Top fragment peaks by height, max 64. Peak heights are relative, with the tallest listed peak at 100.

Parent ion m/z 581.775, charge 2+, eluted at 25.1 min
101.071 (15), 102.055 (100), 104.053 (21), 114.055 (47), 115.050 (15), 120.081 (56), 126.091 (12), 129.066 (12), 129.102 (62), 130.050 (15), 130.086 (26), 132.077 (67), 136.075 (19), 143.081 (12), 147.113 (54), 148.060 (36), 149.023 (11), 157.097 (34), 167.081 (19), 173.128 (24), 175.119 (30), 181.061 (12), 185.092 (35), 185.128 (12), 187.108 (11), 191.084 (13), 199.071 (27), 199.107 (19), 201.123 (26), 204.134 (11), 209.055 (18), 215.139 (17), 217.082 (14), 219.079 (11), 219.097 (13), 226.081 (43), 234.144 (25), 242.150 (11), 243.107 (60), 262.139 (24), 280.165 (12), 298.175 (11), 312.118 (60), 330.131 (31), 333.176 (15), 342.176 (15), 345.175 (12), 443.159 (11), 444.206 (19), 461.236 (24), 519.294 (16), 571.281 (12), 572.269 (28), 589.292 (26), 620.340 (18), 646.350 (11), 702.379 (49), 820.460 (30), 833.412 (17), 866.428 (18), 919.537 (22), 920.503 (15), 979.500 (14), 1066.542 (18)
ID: [Acetyl]-AESMLQQADK
Est. probability: 99%
Molecular formula: C47H79N13O19S | Theoretical neutral mass: 1161.5336 Da | Intensity explained: 40% | Bonds covered: 8 of 9 | Precursor neutral mass: 1161.535 Da | Stretches of unproven order: E2-S3
Fragment matches: 147.113 is y1; 262.139 is y2; 333.176 is y3; 461.236 is y4; 589.292 is y5; 702.379 is y6; 833.412 is y7; 114.055 is b1; 330.131 is b3; 129.102 is y1-H2O; 130.086 is y1-NH3; 444.206 is y4-NH3; 571.281 is y5-H2O; 572.269 is y5-NH3; 312.118 is b3-H2O; 443.159 is b4-H2O; 101.071 is Imm-Q; 102.055 is Imm-E; 104.053 is Imm-M

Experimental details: Organism: Homo sapiens. The sample: run type: fraction series; material: post-mortem brain tissue; clinical group: dementia; fraction: ERLIC fraction 14. Protein digestion was performed with trypsin. Fragmented by HCD.